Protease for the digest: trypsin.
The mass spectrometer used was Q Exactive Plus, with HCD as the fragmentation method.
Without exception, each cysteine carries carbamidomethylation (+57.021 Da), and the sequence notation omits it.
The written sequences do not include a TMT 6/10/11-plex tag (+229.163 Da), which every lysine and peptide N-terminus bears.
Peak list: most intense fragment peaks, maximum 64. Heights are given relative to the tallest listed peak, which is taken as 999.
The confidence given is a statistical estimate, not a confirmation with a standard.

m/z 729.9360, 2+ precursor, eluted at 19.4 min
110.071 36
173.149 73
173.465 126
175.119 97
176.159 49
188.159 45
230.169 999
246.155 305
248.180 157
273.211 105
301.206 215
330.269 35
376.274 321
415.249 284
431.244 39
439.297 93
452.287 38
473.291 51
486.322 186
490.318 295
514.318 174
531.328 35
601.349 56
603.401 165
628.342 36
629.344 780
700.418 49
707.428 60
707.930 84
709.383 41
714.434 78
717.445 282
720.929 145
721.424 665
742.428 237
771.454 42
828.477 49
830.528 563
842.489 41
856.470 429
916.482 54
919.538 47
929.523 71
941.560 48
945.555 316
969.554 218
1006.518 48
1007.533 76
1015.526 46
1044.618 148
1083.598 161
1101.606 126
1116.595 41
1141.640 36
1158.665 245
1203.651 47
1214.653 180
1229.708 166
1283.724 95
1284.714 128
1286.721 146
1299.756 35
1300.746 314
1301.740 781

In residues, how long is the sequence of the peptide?
It has 9 residues.

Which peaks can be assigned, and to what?
y1 +K (376.274); y2 +N (490.318); y3 +I (603.401); y4 +N (717.445); y5 +L (830.528); y6 +D (945.555); y7 +V (1044.618); y8 +N (1158.665); b1 +A (301.206); b2 +N (415.249); b3 +V (514.318); b4 +D (629.344); b5 +L (742.428); b6 +N (856.470); b7 +I (969.554); b8 +N (1083.598); y4-NH3 (700.418); y8-NH3 (1141.640); a1 (273.211); a3 (486.322); a4 (601.349); a5 (714.434); a6 (828.477); a7 (941.560); precursor-H2O²⁺ (720.929); precursor-NH3²⁺ (721.424); tag ion (230.169)

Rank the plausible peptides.
ANVDLNINK (very high)

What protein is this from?
isopentenyl-diphosphate Delta-isomerase (CTHT_0033420, G0S5S2, Chaetomium thermophilum), residues 185 to 193.